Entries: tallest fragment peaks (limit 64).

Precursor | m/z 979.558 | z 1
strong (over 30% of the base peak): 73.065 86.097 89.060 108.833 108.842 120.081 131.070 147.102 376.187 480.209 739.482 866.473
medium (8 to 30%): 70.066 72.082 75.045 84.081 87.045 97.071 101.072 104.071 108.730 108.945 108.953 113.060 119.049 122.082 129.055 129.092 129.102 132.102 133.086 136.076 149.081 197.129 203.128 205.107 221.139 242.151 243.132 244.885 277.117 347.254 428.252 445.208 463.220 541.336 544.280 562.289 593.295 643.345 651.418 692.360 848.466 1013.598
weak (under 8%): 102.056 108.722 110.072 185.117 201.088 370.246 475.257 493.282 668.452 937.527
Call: (pyro)-QEAPALVRL (0.98)
Elemental formula: C44H74N12O13
Bonds covered: 6 of 8
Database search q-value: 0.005
Source protein: AP-5 complex subunit beta-1 (AP5B1, Q2VPB7)
Residues: 658-666
Neutral mass: 978.551 Da
Order not fixed by the main ion series: Q1-E2, P4-A5
Assigned peaks: 70.07: imm P | 72.08: imm V | 86.10: imm L/I | 101.07: imm Q | 102.06: imm E | 132.10: y1 | 480.21: b5 | 593.30: b6 | 651.42: y6-17 | 668.45: y6 | 692.36: b7 | 739.48: y7 | 848.47: b8

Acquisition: Taxonomy: Homo sapiens. Sample conditions: strain: HMy2.C1R transfected with HLA-B*40:02; material: B lymphoblastoid cells; extract: HLA class I-bound peptides (W6/32 immunoaffinity, acid elution). The peptides were not produced by a protease digestion step. MS instrument: Q Exactive | fragmentation: HCD.